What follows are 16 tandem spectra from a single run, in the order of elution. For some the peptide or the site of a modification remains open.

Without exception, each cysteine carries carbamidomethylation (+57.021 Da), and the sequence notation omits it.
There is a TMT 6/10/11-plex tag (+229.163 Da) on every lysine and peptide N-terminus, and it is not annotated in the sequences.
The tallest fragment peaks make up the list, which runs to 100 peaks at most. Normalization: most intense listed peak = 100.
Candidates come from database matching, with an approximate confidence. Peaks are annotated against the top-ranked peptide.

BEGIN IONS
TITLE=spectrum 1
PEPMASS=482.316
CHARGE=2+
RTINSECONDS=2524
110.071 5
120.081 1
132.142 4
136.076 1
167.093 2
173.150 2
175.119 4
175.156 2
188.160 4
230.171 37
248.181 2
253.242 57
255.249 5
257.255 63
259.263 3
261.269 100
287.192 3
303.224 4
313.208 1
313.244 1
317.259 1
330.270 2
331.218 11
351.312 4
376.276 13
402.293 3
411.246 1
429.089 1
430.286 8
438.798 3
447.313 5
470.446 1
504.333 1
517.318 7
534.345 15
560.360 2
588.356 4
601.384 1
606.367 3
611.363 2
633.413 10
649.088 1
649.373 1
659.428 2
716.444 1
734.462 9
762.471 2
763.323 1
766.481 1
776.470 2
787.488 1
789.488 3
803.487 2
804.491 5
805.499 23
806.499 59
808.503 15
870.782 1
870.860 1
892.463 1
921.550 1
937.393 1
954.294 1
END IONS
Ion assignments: -
Proposed peptide: unassigned
Neutral mass: 962.617 Da

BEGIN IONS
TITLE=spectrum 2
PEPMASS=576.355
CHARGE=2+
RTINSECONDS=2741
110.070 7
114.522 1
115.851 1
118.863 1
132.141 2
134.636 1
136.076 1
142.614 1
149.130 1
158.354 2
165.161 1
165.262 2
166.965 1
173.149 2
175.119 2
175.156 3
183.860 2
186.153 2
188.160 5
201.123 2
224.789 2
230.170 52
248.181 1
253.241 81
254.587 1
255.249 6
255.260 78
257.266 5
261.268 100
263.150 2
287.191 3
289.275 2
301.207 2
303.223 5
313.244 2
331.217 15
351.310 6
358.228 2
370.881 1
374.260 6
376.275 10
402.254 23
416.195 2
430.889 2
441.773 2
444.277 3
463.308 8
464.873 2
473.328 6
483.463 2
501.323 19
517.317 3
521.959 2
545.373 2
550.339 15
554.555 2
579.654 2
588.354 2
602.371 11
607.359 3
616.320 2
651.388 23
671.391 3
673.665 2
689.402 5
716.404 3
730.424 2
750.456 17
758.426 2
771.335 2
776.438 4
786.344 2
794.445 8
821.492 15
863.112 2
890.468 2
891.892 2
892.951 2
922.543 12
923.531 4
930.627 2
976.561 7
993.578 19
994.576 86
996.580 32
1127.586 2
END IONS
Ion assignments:
376.275	y(1)
463.308	y(2)
651.388	y(4)
750.456	y(5)
821.492	y(6)
331.217	b(1)
402.254	b(2)
501.323	b(3)
588.354	b(4)
689.402	b(5)
776.438	b(6)
671.391	b(5)-H2O
758.426	b(6)-H2O
303.223	a(1)
374.260	a(2)
473.328	a(3)
230.170	tag ion
Proposed peptide: TAVSTSK (leaning, 80%); or anything else (doubtful, 20%)
Neutral mass: 1150.695 Da

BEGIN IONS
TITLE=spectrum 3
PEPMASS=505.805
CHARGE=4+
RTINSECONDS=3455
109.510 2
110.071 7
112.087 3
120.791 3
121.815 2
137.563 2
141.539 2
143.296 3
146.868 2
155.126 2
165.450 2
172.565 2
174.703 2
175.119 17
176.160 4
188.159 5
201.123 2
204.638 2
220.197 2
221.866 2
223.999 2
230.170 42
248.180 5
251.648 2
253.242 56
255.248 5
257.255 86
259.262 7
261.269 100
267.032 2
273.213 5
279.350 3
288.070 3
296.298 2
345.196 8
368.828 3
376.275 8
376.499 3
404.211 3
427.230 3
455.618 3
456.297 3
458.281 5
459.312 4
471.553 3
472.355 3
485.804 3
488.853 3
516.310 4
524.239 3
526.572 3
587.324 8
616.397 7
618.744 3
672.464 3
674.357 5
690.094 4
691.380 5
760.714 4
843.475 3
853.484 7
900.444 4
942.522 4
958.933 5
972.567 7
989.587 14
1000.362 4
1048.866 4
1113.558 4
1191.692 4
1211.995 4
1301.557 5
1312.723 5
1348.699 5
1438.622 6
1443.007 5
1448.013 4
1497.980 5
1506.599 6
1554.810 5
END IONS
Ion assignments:
175.119	y(1)
989.587	y(7)
345.196	b(1)
458.281	b(2)
587.324	b(3)
674.357	b(4)
516.310	b(5)++
616.397	y(3)-NH3
972.567	y(7)-NH3
112.087	Imm-R-NH3
230.170	tag ion
Proposed peptide: DLESKPTSATKR (fairly confident, 85%); or anything else (doubtful, 15%)
Formula: C79[13C]12H157N20[15N]3O27; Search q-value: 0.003; Neutral mass: 2019.191 Da

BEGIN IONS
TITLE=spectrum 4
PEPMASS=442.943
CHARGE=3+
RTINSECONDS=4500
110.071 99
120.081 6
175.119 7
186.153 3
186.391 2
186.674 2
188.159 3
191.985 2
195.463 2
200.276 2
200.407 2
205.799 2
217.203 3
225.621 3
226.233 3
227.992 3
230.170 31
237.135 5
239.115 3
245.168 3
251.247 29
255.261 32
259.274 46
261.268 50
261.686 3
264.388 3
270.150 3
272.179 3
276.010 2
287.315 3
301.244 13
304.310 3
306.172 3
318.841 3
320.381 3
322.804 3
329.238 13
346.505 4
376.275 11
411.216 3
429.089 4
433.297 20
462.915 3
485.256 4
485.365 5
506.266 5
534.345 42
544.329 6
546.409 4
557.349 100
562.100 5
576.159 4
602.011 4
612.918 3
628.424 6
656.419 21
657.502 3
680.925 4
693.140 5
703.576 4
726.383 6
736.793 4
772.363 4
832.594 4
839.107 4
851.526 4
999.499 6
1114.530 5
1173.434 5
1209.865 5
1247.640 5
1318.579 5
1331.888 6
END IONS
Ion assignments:
376.275	y(1)
433.297	y(2)
534.345	y(3)
329.238	b(1)
557.349	b(3)
656.419	b(4)
301.244	a(1)
628.424	a(4)
237.135	int. VH
239.115	int. HT
110.071	Imm-H
230.170	tag ion
Proposed peptide: VIDVHTGK (fairly confident, 85%); or anything else (doubtful, 15%)
Formula: C54[13C]8H105N13[15N]2O16; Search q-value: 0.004; Neutral mass: 1325.807 Da

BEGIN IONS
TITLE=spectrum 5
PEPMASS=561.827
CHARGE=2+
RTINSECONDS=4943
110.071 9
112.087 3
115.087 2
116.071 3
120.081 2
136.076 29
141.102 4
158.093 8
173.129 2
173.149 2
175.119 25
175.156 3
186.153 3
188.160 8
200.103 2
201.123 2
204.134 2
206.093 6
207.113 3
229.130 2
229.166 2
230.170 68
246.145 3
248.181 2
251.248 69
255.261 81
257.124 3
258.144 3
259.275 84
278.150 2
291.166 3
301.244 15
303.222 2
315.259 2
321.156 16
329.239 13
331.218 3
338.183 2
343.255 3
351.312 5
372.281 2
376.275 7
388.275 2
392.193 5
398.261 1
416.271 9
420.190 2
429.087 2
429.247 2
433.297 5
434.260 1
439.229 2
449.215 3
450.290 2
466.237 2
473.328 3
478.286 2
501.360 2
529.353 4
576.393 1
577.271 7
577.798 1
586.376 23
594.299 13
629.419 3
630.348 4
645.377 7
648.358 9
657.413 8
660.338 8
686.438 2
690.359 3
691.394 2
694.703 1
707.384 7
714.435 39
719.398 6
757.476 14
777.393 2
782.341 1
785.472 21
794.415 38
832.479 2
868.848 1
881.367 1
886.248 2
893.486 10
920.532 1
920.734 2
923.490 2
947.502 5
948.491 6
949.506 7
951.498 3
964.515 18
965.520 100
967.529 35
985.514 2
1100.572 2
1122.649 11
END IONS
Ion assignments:
175.119	y(1)
338.183	y(2)
466.237	y(4)
594.299	y(6)
707.384	y(7)
794.415	y(8)
329.239	b(1)
416.271	b(2)
529.353	b(3)
586.376	b(4)
657.413	b(5)
714.435	b(6)
785.472	b(7)
158.093	y(1)-NH3
321.156	y(2)-NH3
392.193	y(3)-NH3
449.215	y(4)-NH3
577.271	y(6)-NH3
690.359	y(7)-NH3
777.393	y(8)-NH3
398.261	b(2)-H2O
301.244	a(1)
388.275	a(2)
501.360	a(3)
629.419	a(5)
686.438	a(6)
757.476	a(7)
1122.649	precursor
200.103	int. AGA
257.124	int. GAGA
258.144	int. SLG
112.087	Imm-R-NH3
136.076	Imm-Y
230.170	tag ion
Proposed peptide: VSLGAGAYR (confident, 99%)
Formula: C47[13C]4H84N13[15N]O14; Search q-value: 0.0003; Neutral mass: 1121.639 Da

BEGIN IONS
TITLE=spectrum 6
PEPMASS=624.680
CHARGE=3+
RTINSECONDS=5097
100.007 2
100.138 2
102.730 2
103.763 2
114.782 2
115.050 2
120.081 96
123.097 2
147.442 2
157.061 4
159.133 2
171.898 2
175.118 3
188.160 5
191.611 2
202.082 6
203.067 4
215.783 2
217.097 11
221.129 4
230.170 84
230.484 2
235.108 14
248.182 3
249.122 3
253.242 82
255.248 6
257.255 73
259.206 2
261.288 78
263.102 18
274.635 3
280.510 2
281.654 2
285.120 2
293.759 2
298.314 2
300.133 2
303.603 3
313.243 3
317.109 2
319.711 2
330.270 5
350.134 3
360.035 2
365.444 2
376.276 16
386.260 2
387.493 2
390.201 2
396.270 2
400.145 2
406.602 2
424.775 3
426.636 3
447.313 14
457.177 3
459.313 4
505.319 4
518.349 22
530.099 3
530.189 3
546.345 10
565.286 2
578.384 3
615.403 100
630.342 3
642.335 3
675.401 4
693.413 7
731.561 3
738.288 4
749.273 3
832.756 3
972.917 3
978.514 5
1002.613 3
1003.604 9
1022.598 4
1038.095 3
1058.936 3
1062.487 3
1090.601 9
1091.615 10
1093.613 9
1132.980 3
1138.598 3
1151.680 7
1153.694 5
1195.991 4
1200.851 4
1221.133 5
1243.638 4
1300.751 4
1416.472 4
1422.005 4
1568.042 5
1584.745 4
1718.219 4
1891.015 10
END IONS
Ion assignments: -
Proposed peptide: none found
Neutral mass: 1871.018 Da

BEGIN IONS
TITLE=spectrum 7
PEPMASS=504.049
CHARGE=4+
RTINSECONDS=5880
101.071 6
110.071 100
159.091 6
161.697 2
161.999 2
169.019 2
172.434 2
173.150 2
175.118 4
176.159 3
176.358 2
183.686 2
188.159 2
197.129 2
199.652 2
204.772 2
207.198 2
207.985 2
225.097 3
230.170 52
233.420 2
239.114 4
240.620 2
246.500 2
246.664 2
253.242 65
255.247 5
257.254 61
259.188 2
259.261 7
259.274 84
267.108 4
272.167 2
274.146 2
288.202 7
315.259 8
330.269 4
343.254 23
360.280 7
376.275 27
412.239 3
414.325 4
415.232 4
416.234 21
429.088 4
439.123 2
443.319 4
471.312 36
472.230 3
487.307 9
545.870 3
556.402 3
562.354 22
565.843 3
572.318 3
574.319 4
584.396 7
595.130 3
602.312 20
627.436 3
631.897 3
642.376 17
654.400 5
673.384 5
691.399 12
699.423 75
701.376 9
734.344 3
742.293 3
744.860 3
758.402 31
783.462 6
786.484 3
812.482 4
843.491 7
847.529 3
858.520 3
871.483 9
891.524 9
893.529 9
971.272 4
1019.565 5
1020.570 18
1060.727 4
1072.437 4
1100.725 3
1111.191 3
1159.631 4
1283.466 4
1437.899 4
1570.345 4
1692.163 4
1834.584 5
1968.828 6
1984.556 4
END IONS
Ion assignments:
376.275	y(1)
562.354	y(2)
691.399	y(3)
343.254	b(1)
471.312	b(2)
584.396	b(3)
699.423	b(4)
673.384	y(3)-H2O
315.259	a(1)
443.319	a(2)
556.402	a(3)
101.071	Imm-Q
110.071	Imm-H
159.091	Imm-W
230.170	tag ion
Proposed peptide: IQLDHEKEWK (confident, 99%)
Formula: C84[13C]12H152N19[15N]3O24; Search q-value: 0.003; Neutral mass: 2012.167 Da

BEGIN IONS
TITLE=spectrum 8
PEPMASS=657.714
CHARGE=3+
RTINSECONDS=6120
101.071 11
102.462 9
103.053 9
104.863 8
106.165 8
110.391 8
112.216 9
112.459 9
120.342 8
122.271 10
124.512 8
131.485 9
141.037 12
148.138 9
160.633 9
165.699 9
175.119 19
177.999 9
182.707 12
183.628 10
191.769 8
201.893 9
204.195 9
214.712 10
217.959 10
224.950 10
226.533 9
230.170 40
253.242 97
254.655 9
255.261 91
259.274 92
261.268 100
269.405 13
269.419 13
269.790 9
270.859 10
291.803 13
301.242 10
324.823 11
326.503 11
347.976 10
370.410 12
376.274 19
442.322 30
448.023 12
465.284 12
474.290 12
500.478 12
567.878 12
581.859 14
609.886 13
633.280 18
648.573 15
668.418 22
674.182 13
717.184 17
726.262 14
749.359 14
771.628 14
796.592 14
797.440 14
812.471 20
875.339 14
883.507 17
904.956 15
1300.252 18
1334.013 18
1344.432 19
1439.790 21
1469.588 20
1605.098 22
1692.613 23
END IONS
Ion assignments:
376.274	y(1)
442.322	b(2)
668.418	b(4)
812.471	b(6)
883.507	b(7)
301.242	a(1)
101.071	Imm-Q
230.170	tag ion
Proposed peptide: VIPESGAATQNAAGVK (leaning, 80%); or anything else (doubtful, 20%)
Neutral mass: 1970.120 Da

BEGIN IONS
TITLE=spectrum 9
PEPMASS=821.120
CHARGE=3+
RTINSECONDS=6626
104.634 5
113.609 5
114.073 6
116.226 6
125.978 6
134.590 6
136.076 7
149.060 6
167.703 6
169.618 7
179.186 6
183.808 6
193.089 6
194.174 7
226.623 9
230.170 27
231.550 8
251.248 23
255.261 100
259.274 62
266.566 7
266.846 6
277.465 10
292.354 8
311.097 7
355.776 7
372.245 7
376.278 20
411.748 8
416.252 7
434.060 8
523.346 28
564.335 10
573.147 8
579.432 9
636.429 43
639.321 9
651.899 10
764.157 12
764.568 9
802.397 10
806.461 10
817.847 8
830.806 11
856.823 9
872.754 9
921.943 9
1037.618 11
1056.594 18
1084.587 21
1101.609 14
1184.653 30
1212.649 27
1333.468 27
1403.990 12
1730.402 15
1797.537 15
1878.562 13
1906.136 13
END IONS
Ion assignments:
376.278	y(1)
523.346	y(2)
636.429	y(3)
1037.618	y(7)
1084.587	b(8)
1212.649	b(9)
1056.594	a(8)
1184.653	a(9)
230.170	tag ion
Proposed peptide: IRDNPSTAQPDSNTVIFK (fairly confident, 90%)
Formula: C102[13C]8H179N27[15N]2O34; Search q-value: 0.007; Neutral mass: 2460.338 Da

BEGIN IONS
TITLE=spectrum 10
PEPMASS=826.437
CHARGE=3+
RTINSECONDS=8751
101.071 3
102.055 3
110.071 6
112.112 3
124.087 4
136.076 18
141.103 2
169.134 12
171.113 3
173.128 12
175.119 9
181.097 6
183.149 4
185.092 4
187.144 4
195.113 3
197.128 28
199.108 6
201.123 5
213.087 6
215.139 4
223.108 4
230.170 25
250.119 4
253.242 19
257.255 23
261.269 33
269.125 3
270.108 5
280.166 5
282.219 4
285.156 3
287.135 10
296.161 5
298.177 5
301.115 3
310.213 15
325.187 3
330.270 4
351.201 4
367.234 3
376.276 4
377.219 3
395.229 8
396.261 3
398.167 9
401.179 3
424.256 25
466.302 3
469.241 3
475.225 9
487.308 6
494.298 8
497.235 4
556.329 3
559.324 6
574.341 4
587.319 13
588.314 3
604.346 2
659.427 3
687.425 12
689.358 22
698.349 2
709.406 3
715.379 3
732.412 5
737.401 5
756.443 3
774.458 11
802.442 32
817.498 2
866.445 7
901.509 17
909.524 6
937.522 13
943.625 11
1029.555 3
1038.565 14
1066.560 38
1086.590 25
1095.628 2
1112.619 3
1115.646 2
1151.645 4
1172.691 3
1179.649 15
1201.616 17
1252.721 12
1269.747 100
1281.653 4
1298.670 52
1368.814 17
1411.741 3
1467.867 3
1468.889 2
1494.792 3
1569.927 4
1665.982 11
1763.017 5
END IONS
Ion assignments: -
Proposed peptide: no confident match
Neutral mass: 2476.289 Da

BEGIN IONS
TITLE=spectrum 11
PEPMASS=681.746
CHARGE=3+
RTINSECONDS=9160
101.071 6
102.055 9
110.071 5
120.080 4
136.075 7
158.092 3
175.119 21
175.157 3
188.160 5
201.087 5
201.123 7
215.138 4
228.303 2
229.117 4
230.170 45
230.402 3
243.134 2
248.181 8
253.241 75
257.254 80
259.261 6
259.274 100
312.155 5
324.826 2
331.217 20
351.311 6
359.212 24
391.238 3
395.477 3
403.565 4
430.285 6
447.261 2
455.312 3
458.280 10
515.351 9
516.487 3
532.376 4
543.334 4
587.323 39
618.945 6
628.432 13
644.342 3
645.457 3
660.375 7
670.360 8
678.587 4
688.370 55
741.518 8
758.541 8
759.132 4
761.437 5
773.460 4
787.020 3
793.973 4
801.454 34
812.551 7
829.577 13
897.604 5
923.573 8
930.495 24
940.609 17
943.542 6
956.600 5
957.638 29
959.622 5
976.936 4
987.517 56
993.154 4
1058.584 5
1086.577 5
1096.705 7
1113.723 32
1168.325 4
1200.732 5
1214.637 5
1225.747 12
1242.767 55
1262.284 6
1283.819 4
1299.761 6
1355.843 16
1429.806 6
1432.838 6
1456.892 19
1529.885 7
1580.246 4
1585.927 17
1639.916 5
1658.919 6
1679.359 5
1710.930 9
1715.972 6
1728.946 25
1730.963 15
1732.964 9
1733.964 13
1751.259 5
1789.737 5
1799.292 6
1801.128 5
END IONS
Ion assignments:
175.119	y(1)
532.376	y(2)
645.457	y(3)
758.541	y(4)
829.577	y(5)
957.638	y(6)
1113.723	y(8)
1242.767	y(9)
1355.843	y(10)
1456.892	y(11)
1585.927	y(12)
359.212	b(1)
458.280	b(2)
587.323	b(3)
688.370	b(4)
801.454	b(5)
930.495	b(6)
987.517	b(7)
1086.577	b(8)
1214.637	b(9)
158.092	y(1)-NH3
515.351	y(2)-NH3
628.432	y(3)-NH3
741.518	y(4)-NH3
812.551	y(5)-NH3
940.609	y(6)-NH3
1096.705	y(8)-NH3
1225.747	y(9)-NH3
670.360	b(4)-H2O
331.217	a(1)
430.285	a(2)
660.375	a(4)
773.460	a(5)
1058.584	a(8)
201.123	int. VE-CO
215.138	int. TI
229.117	int. VE
243.134	int. IE
101.071	Imm-Q
102.055	Imm-E
230.170	tag ion
Proposed peptide: EVETIEGVQALLKR (confident, 99%)
Formula: C85[13C]8H161N21[15N]2O27; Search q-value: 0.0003; Neutral mass: 2042.216 Da

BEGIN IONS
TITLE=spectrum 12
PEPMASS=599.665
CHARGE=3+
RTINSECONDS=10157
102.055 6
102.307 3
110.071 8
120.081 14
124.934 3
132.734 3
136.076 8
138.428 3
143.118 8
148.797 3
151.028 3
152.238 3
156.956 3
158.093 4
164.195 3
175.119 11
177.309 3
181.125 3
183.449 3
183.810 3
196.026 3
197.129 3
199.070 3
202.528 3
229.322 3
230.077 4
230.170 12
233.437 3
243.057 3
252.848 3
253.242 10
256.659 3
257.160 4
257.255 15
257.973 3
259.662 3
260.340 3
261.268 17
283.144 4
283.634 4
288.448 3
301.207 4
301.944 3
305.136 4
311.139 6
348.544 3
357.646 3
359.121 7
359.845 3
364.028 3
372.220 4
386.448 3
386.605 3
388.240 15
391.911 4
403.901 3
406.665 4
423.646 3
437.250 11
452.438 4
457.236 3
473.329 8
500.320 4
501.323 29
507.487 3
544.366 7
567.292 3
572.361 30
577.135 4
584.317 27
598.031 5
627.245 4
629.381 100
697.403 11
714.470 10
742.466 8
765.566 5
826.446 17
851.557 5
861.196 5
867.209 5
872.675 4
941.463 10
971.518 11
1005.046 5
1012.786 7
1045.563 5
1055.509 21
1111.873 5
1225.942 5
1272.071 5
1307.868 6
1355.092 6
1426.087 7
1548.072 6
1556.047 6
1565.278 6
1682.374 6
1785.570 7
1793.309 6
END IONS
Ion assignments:
175.119	y(1)
437.250	y(3)
584.317	y(4)
697.403	y(5)
826.446	y(6)
1055.509	y(8)
301.207	b(1)
388.240	b(2)
501.323	b(3)
572.361	b(4)
629.381	b(5)
742.466	b(6)
158.093	y(1)-NH3
257.160	y(2)-NH3
567.292	y(4)-NH3
473.329	a(3)
544.366	a(4)
714.470	a(6)
230.077	int. ND
283.144	int. FY-CO
311.139	int. FY
359.121	int. NDE
102.055	Imm-E
120.081	Imm-F
136.076	Imm-Y
230.170	tag ion
Proposed peptide: ASLAGINDEIFYVR (confident, 99%)
Formula: C79[13C]4H130N19[15N]O24; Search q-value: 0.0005; Neutral mass: 1795.973 Da

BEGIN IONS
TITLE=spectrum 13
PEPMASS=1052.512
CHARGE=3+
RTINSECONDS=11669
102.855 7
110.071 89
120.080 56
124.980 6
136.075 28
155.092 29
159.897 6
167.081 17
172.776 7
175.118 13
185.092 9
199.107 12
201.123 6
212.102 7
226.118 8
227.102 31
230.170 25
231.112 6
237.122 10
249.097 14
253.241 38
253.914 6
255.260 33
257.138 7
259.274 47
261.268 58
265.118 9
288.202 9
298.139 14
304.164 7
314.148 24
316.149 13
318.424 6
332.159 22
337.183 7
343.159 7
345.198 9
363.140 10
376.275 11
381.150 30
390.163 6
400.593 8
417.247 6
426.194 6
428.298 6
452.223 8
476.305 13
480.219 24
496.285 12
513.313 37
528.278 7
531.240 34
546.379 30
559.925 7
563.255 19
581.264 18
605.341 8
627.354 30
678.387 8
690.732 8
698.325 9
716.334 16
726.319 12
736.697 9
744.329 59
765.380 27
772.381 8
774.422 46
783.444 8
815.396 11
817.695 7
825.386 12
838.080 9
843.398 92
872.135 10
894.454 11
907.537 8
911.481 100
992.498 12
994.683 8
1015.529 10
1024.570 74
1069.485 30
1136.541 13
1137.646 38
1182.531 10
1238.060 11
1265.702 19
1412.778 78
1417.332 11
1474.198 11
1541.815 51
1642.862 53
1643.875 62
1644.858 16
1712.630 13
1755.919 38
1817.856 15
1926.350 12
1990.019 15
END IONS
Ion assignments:
376.275	y(1)
546.379	y(3)
907.537	y(6)
476.305	b(2)
605.341	b(3)
765.380	b(4)
992.498	b(6)
1136.541	b(8)
120.080	Imm-F
136.075	Imm-Y
230.170	tag ion
Proposed peptide: FVECVQGSFTGYDPNTCGFVDGLK (tentative, 50%); or anything else (tentative, 50%)
Neutral mass: 3154.514 Da

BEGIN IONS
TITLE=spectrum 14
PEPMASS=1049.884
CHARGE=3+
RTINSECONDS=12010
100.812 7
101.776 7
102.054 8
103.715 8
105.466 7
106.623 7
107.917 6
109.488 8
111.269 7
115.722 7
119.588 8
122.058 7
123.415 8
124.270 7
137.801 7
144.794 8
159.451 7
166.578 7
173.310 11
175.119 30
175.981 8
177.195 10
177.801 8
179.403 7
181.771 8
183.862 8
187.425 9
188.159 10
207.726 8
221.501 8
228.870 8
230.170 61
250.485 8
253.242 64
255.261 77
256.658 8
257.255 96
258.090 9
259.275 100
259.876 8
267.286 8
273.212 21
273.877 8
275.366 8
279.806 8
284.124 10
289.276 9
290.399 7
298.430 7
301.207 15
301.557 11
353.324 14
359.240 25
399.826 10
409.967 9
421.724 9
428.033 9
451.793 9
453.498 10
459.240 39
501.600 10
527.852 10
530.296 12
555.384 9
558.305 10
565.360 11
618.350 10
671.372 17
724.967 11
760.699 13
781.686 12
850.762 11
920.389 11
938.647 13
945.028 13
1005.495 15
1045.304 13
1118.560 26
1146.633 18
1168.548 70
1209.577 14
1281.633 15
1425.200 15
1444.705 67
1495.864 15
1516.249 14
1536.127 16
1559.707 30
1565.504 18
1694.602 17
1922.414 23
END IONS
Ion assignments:
175.119	y(1)
359.240	y(3)
1005.495	y(10)
1168.548	y(11)
1281.633	y(12)
1444.705	y(13)
1559.707	y(14)
459.240	b(2)
558.305	b(3)
1118.560	b(8)
230.170	tag ion
Proposed peptide: NDVFNAIDKIDYIYGSTNTADAIR (fairly confident, 90%)
Formula: C134[13C]8H221N33[15N]2O45; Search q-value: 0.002; Neutral mass: 3146.630 Da

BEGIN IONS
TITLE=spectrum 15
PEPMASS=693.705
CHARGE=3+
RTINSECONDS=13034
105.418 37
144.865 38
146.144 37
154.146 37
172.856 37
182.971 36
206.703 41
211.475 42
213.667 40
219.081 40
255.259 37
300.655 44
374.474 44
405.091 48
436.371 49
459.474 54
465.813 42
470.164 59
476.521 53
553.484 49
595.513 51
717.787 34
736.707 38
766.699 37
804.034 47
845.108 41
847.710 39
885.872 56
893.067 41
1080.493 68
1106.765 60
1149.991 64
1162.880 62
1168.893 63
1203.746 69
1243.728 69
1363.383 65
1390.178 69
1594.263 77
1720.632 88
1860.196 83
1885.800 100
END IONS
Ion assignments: -
Proposed peptide: no reliable match
Neutral mass: 2078.093 Da

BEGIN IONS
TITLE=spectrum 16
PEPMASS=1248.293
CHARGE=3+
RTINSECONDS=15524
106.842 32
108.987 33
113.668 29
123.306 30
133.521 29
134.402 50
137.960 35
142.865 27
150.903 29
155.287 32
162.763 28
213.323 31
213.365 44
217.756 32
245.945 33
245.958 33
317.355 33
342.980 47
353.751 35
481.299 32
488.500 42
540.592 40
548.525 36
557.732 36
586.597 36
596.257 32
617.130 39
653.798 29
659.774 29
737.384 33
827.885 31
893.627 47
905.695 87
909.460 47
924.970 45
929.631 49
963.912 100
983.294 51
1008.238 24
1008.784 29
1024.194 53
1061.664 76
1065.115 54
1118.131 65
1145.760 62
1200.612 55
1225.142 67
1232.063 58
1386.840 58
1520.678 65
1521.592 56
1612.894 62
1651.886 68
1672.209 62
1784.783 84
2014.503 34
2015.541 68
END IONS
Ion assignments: -
Proposed peptide: unassigned
Neutral mass: 3741.857 Da

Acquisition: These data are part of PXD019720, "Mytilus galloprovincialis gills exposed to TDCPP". Biological source: Mytilus galloprovincialis. Sample details: run type: fraction series; material: gills; mixed conditions: control, solvent control (acetone) and TDCPP 10 µg/L at 7 and 28 days; extract: high pH reversed-phase peptide fraction; fraction: fraction 5. The digestion used trypsin. Instrument for these spectra: LTQ Orbitrap Elite.